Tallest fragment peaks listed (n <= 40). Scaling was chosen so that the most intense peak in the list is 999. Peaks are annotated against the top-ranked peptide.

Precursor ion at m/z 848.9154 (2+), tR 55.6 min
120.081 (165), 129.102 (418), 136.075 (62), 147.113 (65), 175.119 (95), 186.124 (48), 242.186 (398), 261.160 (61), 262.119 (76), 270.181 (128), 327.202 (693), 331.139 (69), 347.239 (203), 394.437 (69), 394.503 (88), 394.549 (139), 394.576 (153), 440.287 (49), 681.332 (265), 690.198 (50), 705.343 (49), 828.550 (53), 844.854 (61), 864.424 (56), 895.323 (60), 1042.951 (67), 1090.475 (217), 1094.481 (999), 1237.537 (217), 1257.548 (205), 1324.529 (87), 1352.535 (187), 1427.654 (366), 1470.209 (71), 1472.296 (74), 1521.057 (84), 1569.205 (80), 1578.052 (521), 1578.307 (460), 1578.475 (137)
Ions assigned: y1 at 175.119, y7 at 681.332, y11 at 1094.481, y12 at 1257.548, y14 at 1427.654, b2 at 270.181, b3 at 327.202, b4 at 440.287, a1 at 129.102, a2 at 242.186, imm(F) at 120.081, imm(Y) at 136.075
Potential peptides: {"(+57.02)-VIGLYPNSDSGGAFSR": "35%"}
Observed mass: 1695.816 Da

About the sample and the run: Sample origin: Schistosoma mansoni. Recorded for this sample: material: esophageal fragment of adult worm; time: adult, 45 days after mouse infection. Digested with trypsin. MS used: Q Exactive HF.